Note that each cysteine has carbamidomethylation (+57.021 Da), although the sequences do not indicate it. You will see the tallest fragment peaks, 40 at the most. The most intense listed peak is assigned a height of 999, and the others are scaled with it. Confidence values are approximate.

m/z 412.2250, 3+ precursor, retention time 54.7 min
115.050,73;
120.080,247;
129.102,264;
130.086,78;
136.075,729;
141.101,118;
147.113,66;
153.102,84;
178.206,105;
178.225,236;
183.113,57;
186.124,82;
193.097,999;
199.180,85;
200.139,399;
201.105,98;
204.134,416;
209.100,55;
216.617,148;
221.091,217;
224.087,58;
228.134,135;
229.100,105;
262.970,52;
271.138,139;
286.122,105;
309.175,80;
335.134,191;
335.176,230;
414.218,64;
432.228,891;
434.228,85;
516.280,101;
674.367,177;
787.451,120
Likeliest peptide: GYNLLK(gg)PMGK 0.99
Theoretical neutral mass: 1233.6540 Da | Mass error: -0.7 ppm | Matched intensity: 79% | Bonds covered: 8 of 9 | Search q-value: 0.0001 | Protein: Synaptic vesicle membrane protein VAT-1 homolog (VAT1, Q99536) | Residues: 272-281 | Protein's organism: Homo sapiens | Measured neutral mass: 1233.653 Da | Residues the ladder does not order: G1-Y2
What each peak is: a2 (193.097); y4 (432.228); Imm-Y (136.075); y2 (204.134); internal NL-CO (200.139); y1-H2O (129.102); y3 (335.176); b2 (221.091); b3 (335.134); y5 (674.367); y4++ (216.617); internal NL (228.134); y6 (787.451); internal PMG (286.122); internal PM (229.100); b8++ (516.280); internal PM-CO (201.105); y2-H2O (186.124); y1-NH3 (130.086); y1 (147.113); y4-H2O (414.218)

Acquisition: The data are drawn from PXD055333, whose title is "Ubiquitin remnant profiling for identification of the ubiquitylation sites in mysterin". The material is from Homo sapiens. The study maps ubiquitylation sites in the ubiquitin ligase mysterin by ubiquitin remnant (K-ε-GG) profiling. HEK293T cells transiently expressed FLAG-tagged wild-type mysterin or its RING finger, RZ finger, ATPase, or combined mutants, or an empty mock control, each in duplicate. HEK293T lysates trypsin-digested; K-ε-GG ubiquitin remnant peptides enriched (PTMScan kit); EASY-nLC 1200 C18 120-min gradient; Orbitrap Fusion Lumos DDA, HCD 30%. Experimental condition: strain: HEK293T; material: cells; genotype: mysterin RING finger and ATPase mutant (H4014N/K2426A/K2775A) overexpression; extract: K-ε-GG ubiquitin remnant peptide enrichment. Digestion of the proteins employed trypsin. Fragmentation by HCD; spectra measured on Orbitrap Fusion Lumos.